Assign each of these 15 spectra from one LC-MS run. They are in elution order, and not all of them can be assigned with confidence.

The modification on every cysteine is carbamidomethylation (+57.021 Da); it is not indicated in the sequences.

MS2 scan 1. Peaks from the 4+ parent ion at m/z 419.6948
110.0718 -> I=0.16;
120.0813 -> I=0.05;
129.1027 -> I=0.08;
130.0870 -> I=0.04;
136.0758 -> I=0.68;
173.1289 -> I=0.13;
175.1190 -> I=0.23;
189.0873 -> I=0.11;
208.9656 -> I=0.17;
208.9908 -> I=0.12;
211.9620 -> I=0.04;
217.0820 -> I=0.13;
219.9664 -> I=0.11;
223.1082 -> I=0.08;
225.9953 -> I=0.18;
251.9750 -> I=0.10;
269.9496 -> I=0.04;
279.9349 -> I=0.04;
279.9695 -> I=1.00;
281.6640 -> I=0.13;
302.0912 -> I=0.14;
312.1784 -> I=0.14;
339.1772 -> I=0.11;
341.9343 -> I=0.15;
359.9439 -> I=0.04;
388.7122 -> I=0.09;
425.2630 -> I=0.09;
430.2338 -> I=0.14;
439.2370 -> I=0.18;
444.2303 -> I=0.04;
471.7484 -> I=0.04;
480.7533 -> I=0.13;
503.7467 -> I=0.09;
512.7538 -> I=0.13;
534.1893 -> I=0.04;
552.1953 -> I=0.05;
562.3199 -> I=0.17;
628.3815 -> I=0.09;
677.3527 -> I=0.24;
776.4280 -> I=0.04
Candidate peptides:
- YSEN(deam)GVM(ox)TVDHLHR isolated at M+1 (confidence 90%)
Measured neutral mass: 1674.750 Da (M+1 peak)
Identified fragments: immonium H at 110.0718, immonium Y at 136.0758, y1 at 175.1190, int. SE-CO at 189.0873, int. SE at 217.0820, a2 at 223.1082, y4++ at 281.6640, y2 at 312.1784, y5++ at 339.1772, y6++ at 388.7122, y3 at 425.2630, y7-H2O++ at 430.2338, y7++ at 439.2370, y8-CH4SO++ at 480.7533, y8-H2O++ at 503.7467, y8++ at 512.7538, b5-H2O at 534.1893, b5 at 552.1953, y4 at 562.3199, y5 at 677.3527

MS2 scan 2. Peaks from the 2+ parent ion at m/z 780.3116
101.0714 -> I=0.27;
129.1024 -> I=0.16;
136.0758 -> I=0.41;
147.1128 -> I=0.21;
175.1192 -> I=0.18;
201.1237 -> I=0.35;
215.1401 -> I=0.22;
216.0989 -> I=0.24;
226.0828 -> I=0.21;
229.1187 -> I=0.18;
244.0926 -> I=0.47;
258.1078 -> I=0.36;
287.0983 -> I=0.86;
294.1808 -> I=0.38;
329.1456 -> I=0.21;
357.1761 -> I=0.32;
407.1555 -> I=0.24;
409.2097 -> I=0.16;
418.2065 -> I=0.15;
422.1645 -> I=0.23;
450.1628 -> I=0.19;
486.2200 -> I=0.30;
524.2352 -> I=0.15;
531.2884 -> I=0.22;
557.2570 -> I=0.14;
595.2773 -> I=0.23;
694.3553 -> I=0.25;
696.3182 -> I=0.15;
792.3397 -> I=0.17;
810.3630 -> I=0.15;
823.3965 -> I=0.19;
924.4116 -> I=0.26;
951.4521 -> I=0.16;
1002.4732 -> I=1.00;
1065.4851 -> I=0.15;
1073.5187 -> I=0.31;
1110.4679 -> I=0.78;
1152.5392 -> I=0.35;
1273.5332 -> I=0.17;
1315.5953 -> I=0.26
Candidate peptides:
- N(deam)GNYGENNTADDFK (confidence 90%)
- NGN(deam)YGENNTADDFK (confidence 5%)
Mass error: -5.5 ppm
Measured neutral mass: 1558.609 Da
Identified fragments (top candidate): y1-H2O at 129.1024, immonium Y at 136.0758, y1 at 147.1128, b3 at 287.0983, y2 at 294.1808, y3 at 409.2097, a4 at 422.1645, b4 at 450.1628, y4 at 524.2352, y5 at 595.2773, y6 at 696.3182, y7 at 810.3630, y8 at 924.4116, y10 at 1110.4679, y11 at 1273.5332

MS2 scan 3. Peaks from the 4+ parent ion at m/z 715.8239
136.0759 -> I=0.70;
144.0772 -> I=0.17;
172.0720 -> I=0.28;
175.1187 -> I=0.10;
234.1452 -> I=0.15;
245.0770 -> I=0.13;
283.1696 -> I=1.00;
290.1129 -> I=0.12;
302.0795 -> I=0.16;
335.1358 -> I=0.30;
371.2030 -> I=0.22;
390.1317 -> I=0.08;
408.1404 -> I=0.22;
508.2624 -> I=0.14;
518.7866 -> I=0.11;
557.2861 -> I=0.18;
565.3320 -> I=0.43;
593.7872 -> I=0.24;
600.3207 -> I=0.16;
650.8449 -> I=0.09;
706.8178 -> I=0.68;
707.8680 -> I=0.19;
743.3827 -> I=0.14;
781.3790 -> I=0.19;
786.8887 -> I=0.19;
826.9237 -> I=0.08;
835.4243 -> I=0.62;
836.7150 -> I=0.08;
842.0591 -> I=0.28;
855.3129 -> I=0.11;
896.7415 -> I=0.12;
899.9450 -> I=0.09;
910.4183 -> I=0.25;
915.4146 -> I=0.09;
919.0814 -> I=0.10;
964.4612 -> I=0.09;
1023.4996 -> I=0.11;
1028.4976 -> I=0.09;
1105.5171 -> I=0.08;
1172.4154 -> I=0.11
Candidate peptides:
- NGYSDEHQEEPSANTYGSVIDPHRR isolated at M+2 (confidence 98%)
Measured neutral mass: 2859.266 Da (M+2 peak)
Identified fragments: immonium Y at 136.0759, a2 at 144.0772, b2 at 172.0720, y1 at 175.1187, int. DE at 245.0770, y4++ at 283.1696, b3 at 335.1358, y9++ at 518.7866, y15+++ at 557.2861, y4 at 565.3320, y10++ at 600.3207, y11++ at 650.8449, y12++ at 707.8680, y13++ at 743.3827, y15++ at 835.4243, y22+++ at 842.0591, y16++ at 899.9450, y24+++ at 915.4146, y17++ at 964.4612, y18++ at 1028.4976, b10-NH3 at 1172.4154

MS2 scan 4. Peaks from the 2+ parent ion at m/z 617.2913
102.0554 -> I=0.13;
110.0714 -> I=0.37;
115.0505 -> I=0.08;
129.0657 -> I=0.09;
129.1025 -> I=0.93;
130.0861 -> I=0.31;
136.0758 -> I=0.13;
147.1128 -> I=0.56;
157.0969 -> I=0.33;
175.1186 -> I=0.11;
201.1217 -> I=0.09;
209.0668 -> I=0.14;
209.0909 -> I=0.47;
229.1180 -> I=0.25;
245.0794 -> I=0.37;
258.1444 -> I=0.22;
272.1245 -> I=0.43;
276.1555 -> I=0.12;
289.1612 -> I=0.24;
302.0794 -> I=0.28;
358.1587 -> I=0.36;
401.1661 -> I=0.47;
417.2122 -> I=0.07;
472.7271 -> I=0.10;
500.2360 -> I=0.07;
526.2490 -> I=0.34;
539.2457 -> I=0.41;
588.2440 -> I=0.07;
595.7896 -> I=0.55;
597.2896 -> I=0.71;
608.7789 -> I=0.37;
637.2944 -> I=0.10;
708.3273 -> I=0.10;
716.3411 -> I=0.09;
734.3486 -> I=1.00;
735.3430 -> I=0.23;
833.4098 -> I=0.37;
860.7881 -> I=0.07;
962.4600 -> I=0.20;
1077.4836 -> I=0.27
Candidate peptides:
- (carb)-LDEVHASYEK (confidence 90%)
Mass error: +0.6 ppm
Measured neutral mass: 1232.568 Da
Identified fragments: immonium E at 102.0554, immonium H at 110.0714, a1 at 129.1025, y1-NH3 at 130.0861, immonium Y at 136.0758, y1 at 147.1128, b1 at 157.0969, int. EV-CO at 201.1217, int. EV at 229.1180, y2-H2O at 258.1444, b2 at 272.1245, y2 at 276.1555, b3 at 401.1661, y7++ at 417.2122, y8-H2O++ at 472.7271, b4 at 500.2360, y4 at 526.2490, y9++ at 539.2457, y5 at 597.2896, parent-NH3++ at 608.7789, b5 at 637.2944, b6 at 708.3273, y6-H2O at 716.3411, y6 at 734.3486, y7 at 833.4098, y8 at 962.4600, y9 at 1077.4836

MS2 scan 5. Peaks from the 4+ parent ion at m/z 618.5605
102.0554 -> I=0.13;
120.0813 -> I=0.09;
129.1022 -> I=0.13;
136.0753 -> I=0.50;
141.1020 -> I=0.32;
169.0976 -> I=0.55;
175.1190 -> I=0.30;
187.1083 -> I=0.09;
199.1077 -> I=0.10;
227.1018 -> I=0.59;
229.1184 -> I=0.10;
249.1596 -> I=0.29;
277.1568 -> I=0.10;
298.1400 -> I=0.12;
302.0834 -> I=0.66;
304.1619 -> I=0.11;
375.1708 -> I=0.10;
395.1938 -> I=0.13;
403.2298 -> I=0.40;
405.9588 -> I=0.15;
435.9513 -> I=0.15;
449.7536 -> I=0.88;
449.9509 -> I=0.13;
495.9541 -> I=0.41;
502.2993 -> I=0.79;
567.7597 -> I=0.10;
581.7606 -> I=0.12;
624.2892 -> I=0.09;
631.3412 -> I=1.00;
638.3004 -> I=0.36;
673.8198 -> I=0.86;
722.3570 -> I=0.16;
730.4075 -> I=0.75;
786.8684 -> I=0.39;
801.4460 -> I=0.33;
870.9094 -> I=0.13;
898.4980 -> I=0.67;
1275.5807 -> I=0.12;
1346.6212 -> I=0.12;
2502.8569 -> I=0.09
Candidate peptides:
- AEEHKHDESVIAPEPAVEVVER isolated at M+1 (confidence 99%)
Protein match: Reticulon-like protein B1 (RTNLB1, Q9SUR3)
Species: Arabidopsis thaliana
Measured neutral mass: 2470.213 Da (M+1 peak)
Identified fragments: immonium E at 102.0554, int. AP-CO at 141.1020, int. AP at 169.0976, y1 at 175.1190, int. SV at 187.1083, int. PE-CO at 199.1077, int. PE at 227.1018, int. VE at 229.1184, int. APE at 298.1400, y2 at 304.1619, int. APEP at 395.1938, y3 at 403.2298, y8++ at 449.7536, y4 at 502.2993, b10++ at 581.7606, y5 at 631.3412, b11++ at 638.3004, b12++ at 673.8198, y6 at 730.4075, b14++ at 786.8684, y7 at 801.4460, b16++ at 870.9094, y8 at 898.4980, b12 at 1346.6212

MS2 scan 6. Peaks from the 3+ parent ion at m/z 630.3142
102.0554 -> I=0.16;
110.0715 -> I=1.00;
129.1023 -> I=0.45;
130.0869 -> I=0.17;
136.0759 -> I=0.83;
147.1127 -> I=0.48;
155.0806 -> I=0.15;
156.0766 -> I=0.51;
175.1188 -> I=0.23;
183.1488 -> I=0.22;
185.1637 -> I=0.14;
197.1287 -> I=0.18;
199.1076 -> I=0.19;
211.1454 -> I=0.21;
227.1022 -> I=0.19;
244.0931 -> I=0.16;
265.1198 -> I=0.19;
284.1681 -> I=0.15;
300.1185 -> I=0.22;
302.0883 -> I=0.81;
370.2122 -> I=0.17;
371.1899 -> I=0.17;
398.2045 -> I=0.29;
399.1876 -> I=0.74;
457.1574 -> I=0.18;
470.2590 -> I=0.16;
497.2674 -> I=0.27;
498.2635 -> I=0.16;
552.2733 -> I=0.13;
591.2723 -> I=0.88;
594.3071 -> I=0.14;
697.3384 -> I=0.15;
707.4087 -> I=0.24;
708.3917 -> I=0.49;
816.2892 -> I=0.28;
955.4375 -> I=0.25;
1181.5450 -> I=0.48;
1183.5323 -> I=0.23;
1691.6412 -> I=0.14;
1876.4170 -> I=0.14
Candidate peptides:
- VPSN(deam)VPLPEDDAEQLHK (confidence 75%)
- VPSNVPLPEDDAEQLHK isolated at M+1 (confidence 5%)
Measured neutral mass: 1887.921 Da
Identified fragments (top candidate): immonium E at 102.0554, immonium H at 110.0715, y1-H2O at 129.1023, y1-NH3 at 130.0869, y1 at 147.1127, int. PL-CO at 183.1488, b2 at 197.1287, int. PE-CO at 199.1076, int. PL at 211.1454, int. PE at 227.1022, y2 at 284.1681, int. PSN(deam) at 300.1185, a4 at 371.1899, b4 at 399.1876, int. PEDD at 457.1574, y10++ at 591.2723, b7 at 708.3917, y8 at 955.4375, y10 at 1181.5450

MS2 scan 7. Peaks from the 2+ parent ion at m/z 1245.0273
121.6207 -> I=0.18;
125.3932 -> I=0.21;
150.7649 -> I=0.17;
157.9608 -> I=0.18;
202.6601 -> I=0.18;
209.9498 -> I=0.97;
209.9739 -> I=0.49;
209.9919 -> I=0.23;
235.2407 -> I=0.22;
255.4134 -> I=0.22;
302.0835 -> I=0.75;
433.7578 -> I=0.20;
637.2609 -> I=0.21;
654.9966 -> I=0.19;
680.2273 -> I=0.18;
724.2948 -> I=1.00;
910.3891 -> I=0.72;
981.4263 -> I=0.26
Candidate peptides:
- VASASATTEDDADCLASVSAM(ox)DER isolated at M+1 (confidence 60%)
Measured neutral mass: 2488.040 Da (M+1 peak)
Identified fragments: y5 at 637.2609, y6 at 724.2948, y8 at 910.3891, y9 at 981.4263

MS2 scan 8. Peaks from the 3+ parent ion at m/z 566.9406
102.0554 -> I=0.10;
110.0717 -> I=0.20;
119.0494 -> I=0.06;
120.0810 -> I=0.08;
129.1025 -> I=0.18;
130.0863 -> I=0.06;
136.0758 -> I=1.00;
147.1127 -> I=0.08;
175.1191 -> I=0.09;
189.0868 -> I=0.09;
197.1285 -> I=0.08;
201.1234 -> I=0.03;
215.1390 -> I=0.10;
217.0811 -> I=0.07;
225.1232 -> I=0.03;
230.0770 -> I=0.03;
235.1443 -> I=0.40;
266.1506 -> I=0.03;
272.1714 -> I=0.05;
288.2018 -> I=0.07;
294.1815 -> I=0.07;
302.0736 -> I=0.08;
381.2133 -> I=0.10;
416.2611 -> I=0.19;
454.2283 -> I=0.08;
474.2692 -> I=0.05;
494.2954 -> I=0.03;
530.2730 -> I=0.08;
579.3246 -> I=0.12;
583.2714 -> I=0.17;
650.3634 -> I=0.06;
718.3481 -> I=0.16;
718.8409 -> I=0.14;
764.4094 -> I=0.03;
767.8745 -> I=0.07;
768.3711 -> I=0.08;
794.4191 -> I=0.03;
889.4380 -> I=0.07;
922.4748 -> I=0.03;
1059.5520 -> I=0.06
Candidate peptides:
- YVDNFHQYHLSFK isolated at M+1 (confidence 98%)
Protein match: Non-specific phospholipase C3 (NPC3, Q9SRQ6)
Species: Arabidopsis thaliana
Measured neutral mass: 1697.800 Da (M+1 peak)
Identified fragments: immonium H at 110.0717, immonium F at 120.0810, y1-H2O at 129.1025, y1-NH3 at 130.0863, immonium Y at 136.0758, y1 at 147.1127, int. LS at 201.1234, int. DN at 230.0770, a2 at 235.1443, y2 at 294.1815, y3 at 381.2133, y4 at 494.2954, y8++ at 530.2730, y11++ at 718.3481, y12++ at 767.8745, y12++ isotope at 768.3711, y6 at 794.4191, y7 at 922.4748

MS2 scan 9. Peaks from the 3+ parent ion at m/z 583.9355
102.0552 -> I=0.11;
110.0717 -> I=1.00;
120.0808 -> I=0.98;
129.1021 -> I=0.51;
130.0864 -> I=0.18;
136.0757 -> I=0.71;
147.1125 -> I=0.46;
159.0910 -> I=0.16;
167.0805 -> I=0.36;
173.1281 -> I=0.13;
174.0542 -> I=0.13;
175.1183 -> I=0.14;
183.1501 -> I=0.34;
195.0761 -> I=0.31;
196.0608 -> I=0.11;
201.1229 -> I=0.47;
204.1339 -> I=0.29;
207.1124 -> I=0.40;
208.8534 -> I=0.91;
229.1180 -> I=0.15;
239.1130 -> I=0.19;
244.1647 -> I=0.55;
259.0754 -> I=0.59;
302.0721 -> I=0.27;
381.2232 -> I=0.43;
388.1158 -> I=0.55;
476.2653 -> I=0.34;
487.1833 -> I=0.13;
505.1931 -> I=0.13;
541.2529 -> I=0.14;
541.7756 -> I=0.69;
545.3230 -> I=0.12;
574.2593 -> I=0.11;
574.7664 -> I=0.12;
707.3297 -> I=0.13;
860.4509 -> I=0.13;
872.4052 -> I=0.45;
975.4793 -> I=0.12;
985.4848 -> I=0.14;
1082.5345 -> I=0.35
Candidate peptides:
- EM(ox)EVYPIW(diox)LCPHK (confidence 90%)
Mass error: -3.2 ppm
Protein match: Delta(24)-sterol reductase (DIM, Q39085)
Species: Arabidopsis thaliana
Measured neutral mass: 1748.785 Da
Identified fragments: a1 at 102.0552, immonium H at 110.0717, y1-H2O at 129.1021, y1-NH3 at 130.0864, immonium Y at 136.0757, y1 at 147.1125, immonium W at 159.0910, int. EV-CO at 201.1229, int. EV at 229.1180, b2-H2O at 259.0754, y3 at 381.2232, b3-H2O at 388.1158, b4-H2O at 487.1833, b4 at 505.1931, y4 at 541.2529, y8++ at 541.7756, y6 at 872.4052, y7 at 985.4848, y8 at 1082.5345

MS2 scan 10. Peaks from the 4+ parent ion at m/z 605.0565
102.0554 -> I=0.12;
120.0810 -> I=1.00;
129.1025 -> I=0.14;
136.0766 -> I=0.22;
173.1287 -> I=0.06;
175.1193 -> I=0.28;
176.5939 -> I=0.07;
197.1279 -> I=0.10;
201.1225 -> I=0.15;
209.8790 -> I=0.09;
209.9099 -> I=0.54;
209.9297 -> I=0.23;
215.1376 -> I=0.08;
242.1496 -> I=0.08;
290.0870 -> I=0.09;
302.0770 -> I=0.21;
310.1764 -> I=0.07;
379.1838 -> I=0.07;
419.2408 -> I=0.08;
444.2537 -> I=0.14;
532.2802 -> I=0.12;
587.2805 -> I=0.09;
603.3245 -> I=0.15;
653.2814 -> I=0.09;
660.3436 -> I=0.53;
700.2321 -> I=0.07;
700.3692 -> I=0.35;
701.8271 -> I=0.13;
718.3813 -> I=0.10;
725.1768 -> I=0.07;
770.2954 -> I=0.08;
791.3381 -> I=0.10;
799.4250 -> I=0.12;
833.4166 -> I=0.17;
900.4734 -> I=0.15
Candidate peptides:
- KPNDKGEFEEVEITVLNYYK isolated at M+2 (confidence 85%)
Measured neutral mass: 2416.197 Da (M+2 peak)
Identified fragments: immonium E at 102.0554, immonium F at 120.0810, y1-H2O at 129.1025, immonium Y at 136.0766, y2 at 310.1764, y4 at 587.2805, y5 at 700.3692, b12++ at 701.8271, y6 at 799.4250, y7 at 900.4734

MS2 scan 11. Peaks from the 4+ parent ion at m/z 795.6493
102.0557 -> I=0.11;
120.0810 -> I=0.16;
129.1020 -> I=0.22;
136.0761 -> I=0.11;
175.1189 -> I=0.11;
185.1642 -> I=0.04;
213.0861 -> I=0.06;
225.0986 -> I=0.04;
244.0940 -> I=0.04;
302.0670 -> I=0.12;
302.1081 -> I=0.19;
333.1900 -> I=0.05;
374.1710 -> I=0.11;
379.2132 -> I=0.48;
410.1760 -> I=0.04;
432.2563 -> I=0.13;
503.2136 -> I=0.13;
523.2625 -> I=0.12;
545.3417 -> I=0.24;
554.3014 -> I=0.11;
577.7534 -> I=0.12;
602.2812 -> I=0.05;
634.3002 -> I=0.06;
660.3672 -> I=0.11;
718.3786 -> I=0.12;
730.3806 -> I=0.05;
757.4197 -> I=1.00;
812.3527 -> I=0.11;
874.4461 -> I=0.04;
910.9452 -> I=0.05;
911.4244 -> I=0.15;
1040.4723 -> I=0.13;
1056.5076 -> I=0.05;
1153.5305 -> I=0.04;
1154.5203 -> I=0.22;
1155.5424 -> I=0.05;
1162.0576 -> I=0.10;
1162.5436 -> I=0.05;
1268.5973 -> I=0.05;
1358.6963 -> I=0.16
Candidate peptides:
- SHGQISSDVENIYYKVPFEEVPDLVASR isolated at M+1 (confidence 99%)
Measured neutral mass: 3178.568 Da (M+1 peak)
Identified fragments: immonium E at 102.0557, immonium F at 120.0810, immonium Y at 136.0761, y1 at 175.1189, int. PD at 213.0861, b2 at 225.0986, int. EN at 244.0940, y3 at 333.1900, int. PFE at 374.1710, y7++ at 379.2132, b4 at 410.1760, y4 at 432.2563, int. PFEE at 503.2136, b5 at 523.2625, y5 at 545.3417, int. YYKV at 554.3014, b11++ at 577.7534, int. PFEEV at 602.2812, b12++ at 634.3002, y6 at 660.3672, y7 at 757.4197, b8 at 812.3527, b16++ at 910.9452, b9 at 911.4244, b10 at 1040.4723, b20-NH3++ at 1153.5305, b11 at 1154.5203, b20++ at 1162.0576, y12 at 1358.6963

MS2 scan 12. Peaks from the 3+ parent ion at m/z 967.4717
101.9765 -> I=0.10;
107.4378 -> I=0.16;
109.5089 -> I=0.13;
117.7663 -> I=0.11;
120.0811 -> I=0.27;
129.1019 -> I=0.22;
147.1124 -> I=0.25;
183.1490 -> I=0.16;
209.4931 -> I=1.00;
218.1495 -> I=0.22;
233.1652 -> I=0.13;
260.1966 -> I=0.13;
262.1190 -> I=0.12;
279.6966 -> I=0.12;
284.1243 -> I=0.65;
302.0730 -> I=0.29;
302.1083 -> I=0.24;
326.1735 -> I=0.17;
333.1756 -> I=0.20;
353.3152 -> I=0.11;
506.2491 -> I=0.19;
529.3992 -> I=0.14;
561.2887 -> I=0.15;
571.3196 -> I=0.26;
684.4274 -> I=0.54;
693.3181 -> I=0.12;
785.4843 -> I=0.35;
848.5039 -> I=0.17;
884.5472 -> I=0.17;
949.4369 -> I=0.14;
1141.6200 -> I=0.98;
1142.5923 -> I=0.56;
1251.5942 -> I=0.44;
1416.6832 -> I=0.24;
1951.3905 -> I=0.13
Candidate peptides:
- QHFILEENMLEVDCPCVTPEVVLK isolated at M+1 (confidence 80%)
- QHFILEEN(deam)MLEVDCPCVTPEVVLK (confidence 10%)
Measured neutral mass: 2899.393 Da (M+1 peak)
Identified fragments (top candidate): immonium F at 120.0811, y1-H2O at 129.1019, y1 at 147.1124, y2 at 260.1966, int. PEV at 326.1735, b8++ at 506.2491, y10++ at 571.3196, y6 at 684.4274, y7 at 785.4843, y8 at 884.5472, y10 at 1141.6200, y12 at 1416.6832

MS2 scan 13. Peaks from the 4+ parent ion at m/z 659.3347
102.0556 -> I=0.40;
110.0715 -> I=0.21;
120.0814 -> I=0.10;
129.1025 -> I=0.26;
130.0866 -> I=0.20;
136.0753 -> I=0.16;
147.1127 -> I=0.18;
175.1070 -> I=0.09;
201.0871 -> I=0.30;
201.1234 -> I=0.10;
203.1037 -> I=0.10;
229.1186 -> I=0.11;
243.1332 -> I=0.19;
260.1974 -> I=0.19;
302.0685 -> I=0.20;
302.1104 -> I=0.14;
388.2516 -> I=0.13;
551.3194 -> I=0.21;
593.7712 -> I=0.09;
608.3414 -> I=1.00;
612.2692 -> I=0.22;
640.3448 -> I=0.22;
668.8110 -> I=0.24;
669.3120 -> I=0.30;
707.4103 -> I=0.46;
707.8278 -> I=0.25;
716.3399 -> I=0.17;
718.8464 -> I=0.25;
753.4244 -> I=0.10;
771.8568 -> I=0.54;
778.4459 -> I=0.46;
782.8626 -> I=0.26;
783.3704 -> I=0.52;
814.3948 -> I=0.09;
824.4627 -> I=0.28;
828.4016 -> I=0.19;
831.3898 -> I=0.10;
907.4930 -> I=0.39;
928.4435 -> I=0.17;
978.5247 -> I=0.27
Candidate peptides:
- GKDKEWSPEELDQIAEAVGYGALK isolated at M+1 (confidence 99%)
Measured neutral mass: 2633.310 Da (M+1 peak)
Identified fragments: immonium E at 102.0556, y1-H2O at 129.1025, y1-NH3 at 130.0866, immonium Y at 136.0753, y1 at 147.1127, int. AE at 201.0871, int. LD-CO at 201.1234, int. LD at 229.1186, int. EL at 243.1332, y2 at 260.1974, y4 at 388.2516, y5 at 551.3194, b10++ at 593.7712, y6 at 608.3414, y7 at 707.4103, b12++ at 707.8278, b13++ at 771.8568, y8 at 778.4459, b14++ at 828.4016, b7 at 831.3898, y9 at 907.4930, b8 at 928.4435, y10 at 978.5247

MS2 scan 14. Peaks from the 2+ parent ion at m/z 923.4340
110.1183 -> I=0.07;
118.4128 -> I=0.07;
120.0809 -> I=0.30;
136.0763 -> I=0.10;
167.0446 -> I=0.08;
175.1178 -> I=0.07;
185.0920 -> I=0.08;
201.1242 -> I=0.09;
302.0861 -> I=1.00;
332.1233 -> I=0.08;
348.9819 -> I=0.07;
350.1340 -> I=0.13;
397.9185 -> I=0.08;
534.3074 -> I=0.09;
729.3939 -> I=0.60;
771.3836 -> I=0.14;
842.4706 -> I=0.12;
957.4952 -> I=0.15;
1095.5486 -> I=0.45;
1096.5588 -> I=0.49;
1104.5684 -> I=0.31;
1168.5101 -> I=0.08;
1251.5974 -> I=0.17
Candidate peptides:
- FDSMIM(ox)FDLPDLQTR isolated at M+1 (confidence 99%)
Measured neutral mass: 1844.853 Da (M+1 peak)
Identified fragments: immonium F at 120.0809, y1 at 175.1178, b3-H2O at 332.1233, b3 at 350.1340, y6 at 729.3939, y7 at 842.4706, y8 at 957.4952, y9 at 1104.5684, y10 at 1251.5974

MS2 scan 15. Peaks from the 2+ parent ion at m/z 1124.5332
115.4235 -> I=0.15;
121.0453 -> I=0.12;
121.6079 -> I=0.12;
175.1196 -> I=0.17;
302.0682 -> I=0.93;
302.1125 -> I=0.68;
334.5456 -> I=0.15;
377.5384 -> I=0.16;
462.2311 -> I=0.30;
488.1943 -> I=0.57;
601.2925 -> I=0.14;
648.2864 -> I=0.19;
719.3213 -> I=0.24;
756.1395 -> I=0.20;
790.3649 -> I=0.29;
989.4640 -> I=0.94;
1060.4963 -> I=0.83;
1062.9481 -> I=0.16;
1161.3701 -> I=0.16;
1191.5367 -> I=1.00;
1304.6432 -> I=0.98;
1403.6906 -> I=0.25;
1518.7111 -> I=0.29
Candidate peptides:
- ISDGDLQDVLMAAQAAADSAER isolated at M+1 (confidence 99%)
Measured neutral mass: 2247.052 Da (M+1 peak)
Identified fragments: y1 at 175.1196, y4 at 462.2311, b5 at 488.1943, b6 at 601.2925, y6 at 648.2864, y7 at 719.3213, y8 at 790.3649, y10 at 989.4640, y11 at 1060.4963, y12 at 1191.5367, y13 at 1304.6432, y14 at 1403.6906, y15 at 1518.7111

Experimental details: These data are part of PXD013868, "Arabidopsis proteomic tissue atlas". Sample organism: Arabidopsis thaliana. Experimental condition: strain: Columbia-0; genotype: wild type. The protein sample was treated with trypsin for digestion. Fragmentation: HCD; instrument: Q Exactive HF.